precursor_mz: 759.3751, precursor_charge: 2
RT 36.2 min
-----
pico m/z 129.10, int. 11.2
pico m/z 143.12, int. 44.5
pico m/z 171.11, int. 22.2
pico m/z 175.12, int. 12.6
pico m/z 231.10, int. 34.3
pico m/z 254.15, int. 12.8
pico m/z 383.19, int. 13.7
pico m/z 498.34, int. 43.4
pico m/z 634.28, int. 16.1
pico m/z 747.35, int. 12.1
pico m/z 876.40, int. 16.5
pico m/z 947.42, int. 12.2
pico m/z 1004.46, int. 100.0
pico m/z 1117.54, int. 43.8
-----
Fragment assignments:
m/z 143.12: a2
m/z 171.11: b2
m/z 175.12: y1
m/z 231.10: int. TE
m/z 254.15: b3-H2O
m/z 383.19: b4-H2O
m/z 634.28: y5
m/z 747.35: y6
m/z 876.40: y7
m/z 947.42: y8
m/z 1004.46: y9
m/z 1117.54: y10
Likeliest peptide: AVTELGAELSNEER [0.99]
Modified residues: none | Chemical formula: C62H104N18O26 | Error: -0.8 ppm | Observed mass: 1516.736 Da

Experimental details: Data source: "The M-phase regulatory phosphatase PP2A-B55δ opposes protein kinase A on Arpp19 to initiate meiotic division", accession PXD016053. Species: Xenopus laevis. The study asks which phosphatase dephosphorylates Arpp19 at serine 109 to release Xenopus oocytes from prophase arrest in response to progesterone, and identifies PP2A-B55δ. Proteomic analysis by LC-MS/MS was used in support of this work. Enzyme: trypsin. Measured on Q Exactive Plus.